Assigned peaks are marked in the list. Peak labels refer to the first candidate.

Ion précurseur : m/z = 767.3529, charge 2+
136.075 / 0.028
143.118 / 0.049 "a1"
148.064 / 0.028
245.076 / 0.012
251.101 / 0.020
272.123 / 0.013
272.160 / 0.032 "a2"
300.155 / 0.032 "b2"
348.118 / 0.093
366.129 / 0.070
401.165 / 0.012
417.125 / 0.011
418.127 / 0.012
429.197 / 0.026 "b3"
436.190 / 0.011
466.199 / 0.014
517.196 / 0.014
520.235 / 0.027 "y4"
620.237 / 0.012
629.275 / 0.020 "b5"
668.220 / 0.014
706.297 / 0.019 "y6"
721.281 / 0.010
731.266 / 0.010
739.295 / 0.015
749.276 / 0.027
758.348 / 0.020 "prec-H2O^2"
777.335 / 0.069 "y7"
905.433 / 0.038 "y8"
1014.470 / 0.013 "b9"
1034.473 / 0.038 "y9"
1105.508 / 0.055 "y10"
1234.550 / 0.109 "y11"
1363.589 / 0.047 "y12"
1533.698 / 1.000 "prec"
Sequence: (cam)-LEEAEKAADESER (confidence 85%)
Elemental formula: C61H100N18O28 | Precursor error: -2.7 ppm | Measured neutral mass: 1532.691 Da | Order taken from the database: A8-D9, E10-R13

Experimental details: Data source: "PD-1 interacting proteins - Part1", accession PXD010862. Sampled organism(s): Mus musculus. The study identifies proteins interacting with the coinhibitory receptor PD-1 in primary mouse CD4+ effector T cells by affinity purification of endogenously Twin-Strep-tagged PD-1 followed by mass spectrometry. Cells from PD-1-OST knock-in mice and from wild-type control mice were left unstimulated or treated with pervanadate for 2, 5 or 15 min, in three independent biological replicates. Conditions of this sample: material: CD4+ effector T cells; extract: Strep-Tactin affinity purification of PD-1 complexes. Cleaved with trypsin. Mass spectrometer used: Orbitrap Fusion Lumos. These are deconvoluted peaks, so an ion of higher charge, the precursor included, can appear at its 1+ m/z.